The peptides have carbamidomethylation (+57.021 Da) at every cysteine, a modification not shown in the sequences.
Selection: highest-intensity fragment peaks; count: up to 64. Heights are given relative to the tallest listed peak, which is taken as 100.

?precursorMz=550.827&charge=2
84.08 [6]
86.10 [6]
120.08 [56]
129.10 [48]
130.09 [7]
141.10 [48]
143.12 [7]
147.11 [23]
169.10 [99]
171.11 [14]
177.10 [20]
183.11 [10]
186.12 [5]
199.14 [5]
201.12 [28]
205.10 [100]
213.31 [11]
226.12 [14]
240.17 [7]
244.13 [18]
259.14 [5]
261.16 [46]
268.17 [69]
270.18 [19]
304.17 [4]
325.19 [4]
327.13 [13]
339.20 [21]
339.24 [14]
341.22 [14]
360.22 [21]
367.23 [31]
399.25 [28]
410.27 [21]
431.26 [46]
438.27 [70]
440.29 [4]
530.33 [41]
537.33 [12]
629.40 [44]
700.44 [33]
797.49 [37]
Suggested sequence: FGVPAVVAVNK
Estimated confidence: high
Theoretical neutral mass: 1099.6390 Da | Share of listed intensity explained: 85% | Bonds covered: 9 of 10 | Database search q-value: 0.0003 | Measured neutral mass: 1099.639 Da | Residues the ladder does not order: F1-G2
Fragment ions: imm K-NH3 = 84.08; imm F = 120.08; y1-H2O = 129.10; y1-NH3 = 130.09; int(PA-CO) = 141.10; int(AV-CO) = 143.12; y1 = 147.11; int(PA) = 169.10; int(AV) = 171.11; a2 = 177.10; int(VV) = 199.14; b2 = 205.10; y2-NH3 = 244.13; y2 = 261.16; int(VPA) = 268.17; int(AVV) = 270.18; b3 = 304.17; int(GVPA) = 325.19; int(AVVA) = 341.22; y3 = 360.22; int(VPAV) = 367.23; y8++ = 399.25; y4 = 431.26; int(PAVVA) = 438.27; y5 = 530.33; y6 = 629.40; y7 = 700.44; y8 = 797.49

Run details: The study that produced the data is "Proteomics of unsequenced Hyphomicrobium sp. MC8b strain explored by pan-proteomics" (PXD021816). Species of origin: Hyphomicrobium sp. MC8b. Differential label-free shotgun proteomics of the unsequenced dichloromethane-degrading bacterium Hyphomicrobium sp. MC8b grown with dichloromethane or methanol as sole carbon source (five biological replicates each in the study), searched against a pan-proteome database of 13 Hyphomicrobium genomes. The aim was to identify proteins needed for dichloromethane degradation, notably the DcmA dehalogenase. Sample conditions: strain: MC8b; material: cells; medium: mineral minimal medium; time: exponential phase; genome: PRJEB40967. Peptides were generated by digestion with trypsin. Instrument of acquisition: Q Exactive HF.